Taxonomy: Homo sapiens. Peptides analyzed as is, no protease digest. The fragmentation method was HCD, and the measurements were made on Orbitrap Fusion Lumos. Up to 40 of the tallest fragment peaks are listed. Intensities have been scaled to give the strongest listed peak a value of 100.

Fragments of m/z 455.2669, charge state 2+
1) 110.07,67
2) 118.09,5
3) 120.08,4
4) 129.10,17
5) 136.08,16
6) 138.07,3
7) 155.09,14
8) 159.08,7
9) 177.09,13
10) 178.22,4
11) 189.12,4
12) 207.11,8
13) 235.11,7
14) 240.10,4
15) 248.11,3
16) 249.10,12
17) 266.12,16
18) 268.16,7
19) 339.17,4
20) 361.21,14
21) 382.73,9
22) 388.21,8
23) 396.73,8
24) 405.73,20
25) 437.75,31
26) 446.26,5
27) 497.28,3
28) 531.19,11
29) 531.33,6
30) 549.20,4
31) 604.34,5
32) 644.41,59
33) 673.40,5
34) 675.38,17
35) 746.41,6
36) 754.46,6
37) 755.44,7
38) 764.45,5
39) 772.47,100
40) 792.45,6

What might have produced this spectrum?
{"HQLRVSAV": 0.99}

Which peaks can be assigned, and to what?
{"imm. H": 110.07, "y1": 118.09, "SA internal": 159.08, "y2": 189.12, "b2-H2O": 248.11, "b2-NH3": 249.10, "b2": 266.12, "b4 2+": 268.16, "b6 2+": 361.21, "b7-NH3 2+": 388.21, "b7 2+": 396.73, "prec-H2O 2+": 446.26, "y5": 531.33, "y6": 644.41, "y7-H2O": 754.46, "y7-NH3": 755.44, "a7": 764.45, "y7": 772.47, "b7": 792.45}

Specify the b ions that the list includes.
b2, b4, b6 and b7.